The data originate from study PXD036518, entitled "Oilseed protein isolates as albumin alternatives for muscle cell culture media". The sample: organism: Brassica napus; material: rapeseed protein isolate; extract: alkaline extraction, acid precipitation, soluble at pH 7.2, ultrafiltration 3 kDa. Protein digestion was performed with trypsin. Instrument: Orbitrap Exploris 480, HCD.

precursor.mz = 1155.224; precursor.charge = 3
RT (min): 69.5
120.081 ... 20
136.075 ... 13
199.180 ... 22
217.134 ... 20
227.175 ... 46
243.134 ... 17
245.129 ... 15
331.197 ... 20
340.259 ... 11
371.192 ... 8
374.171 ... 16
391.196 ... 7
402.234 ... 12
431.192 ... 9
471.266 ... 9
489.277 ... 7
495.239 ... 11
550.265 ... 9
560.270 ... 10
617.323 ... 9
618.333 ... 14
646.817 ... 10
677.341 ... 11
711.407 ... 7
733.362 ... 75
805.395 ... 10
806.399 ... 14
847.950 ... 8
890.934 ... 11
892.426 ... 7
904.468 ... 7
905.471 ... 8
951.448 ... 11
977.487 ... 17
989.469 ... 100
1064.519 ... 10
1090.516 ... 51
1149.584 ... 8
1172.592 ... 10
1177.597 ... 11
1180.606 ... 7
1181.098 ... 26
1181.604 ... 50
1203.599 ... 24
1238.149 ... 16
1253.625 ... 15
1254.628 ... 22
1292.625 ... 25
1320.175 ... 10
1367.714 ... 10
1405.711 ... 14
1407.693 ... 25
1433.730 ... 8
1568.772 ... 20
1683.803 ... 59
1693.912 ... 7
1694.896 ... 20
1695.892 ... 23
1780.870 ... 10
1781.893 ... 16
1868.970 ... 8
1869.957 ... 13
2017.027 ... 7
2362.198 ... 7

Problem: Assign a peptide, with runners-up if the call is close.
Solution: RTNVFDPFSLDLYDPFEGFLTPSGMTNAPSK
Conf.: secure

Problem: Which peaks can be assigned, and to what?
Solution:
m/z 120.081: Imm-F
m/z 136.075: Imm-Y
m/z 217.134: internal PF-CO
m/z 245.129: internal PF
m/z 331.197: y3
m/z 374.171: internal PFE
m/z 402.234: y4
m/z 431.192: internal PFEG
m/z 471.266: b4
m/z 495.239: y10^2
m/z 560.270: internal PFSLD
m/z 617.323: y6
m/z 618.333: b5
m/z 646.817: b11^2
m/z 733.362: b6
m/z 805.395: y8
m/z 890.934: b15^2
m/z 892.426: y9
m/z 977.487: b8
m/z 989.469: y10
m/z 1064.519: b9
m/z 1090.516: y11
m/z 1177.597: b10
m/z 1203.599: y12
m/z 1292.625: b11
m/z 1405.711: b12
m/z 1407.693: y14
m/z 1568.772: b13
m/z 1683.803: b14
m/z 1780.870: b15

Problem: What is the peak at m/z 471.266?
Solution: m/z 471.266 corresponds to b4, i.e. the first 4 residues (RTNV), charge 1+.

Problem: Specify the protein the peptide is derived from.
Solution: (rape) hypothetical protein (DARMORV10_A06P20970.1, A0A816SWR0, Brassica napus), residues 12 to 42.